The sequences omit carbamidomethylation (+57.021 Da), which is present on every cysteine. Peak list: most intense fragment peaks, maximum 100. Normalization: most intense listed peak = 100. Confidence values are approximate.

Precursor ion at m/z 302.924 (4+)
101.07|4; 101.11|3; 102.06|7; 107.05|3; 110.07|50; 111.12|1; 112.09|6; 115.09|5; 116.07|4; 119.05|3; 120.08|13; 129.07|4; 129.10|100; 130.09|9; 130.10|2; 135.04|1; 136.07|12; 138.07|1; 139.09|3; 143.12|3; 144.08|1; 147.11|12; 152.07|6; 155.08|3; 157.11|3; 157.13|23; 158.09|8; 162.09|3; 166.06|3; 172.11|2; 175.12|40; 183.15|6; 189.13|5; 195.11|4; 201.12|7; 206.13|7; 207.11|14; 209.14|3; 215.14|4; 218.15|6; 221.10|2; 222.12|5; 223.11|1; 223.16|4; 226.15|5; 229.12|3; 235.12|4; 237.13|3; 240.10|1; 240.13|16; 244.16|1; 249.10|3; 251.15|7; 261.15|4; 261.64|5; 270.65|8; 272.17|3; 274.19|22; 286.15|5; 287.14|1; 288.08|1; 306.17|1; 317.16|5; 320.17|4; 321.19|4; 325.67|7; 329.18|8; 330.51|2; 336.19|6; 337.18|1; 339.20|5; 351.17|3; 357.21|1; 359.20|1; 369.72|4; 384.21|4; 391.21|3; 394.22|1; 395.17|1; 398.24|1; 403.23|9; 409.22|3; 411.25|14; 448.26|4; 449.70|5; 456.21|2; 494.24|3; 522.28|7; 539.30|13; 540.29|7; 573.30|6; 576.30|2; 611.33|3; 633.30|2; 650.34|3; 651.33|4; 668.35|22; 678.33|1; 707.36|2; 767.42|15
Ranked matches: {"AIEKVEQHVR": "99%"}
Formula: C52H89N17O16
Intensity explained: 42%
Bond coverage: 7 of 9
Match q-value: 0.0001
Organism: Neurospora crassa
Order not fixed by the main ion series: A1-E3
Ions assigned: 175.12 y1, 274.19 y2, 411.25 y3, 206.13 y3(2+), 539.30 y4, 668.35 y5, 767.42 y6, 384.21 y6(2+), 448.26 y7(2+), 157.11 y1-H2O, 158.09 y1-NH3, 394.22 y3-NH3, 522.28 y4-NH3, 261.64 y4-NH3(2+), 650.34 y5-H2O, 651.33 y5-NH3, 325.67 y5-H2O(2+), 391.21 b7-NH3(2+), 157.13 a2, 339.20 int(EKV-H2O), 357.21 int(EKV), 395.17 int(EQH), 494.24 int(VEQH), 101.07 Imm-Q, 101.11 Imm-K, 102.06 Imm-E, 110.07 Imm-H, 112.09 Imm-R-NH3

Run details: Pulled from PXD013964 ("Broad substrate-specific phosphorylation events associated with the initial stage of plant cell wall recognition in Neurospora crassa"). This one is from Neurospora crassa. Experimental condition: strain: FGSC 2489; genotype: wild type; medium: Vogel's salts, pre-grown on 2% sucrose; treatment: glucomannodextrins; dose: 2 mM; time: 2 minute. Digestion: trypsin. Data acquired on Q Exactive.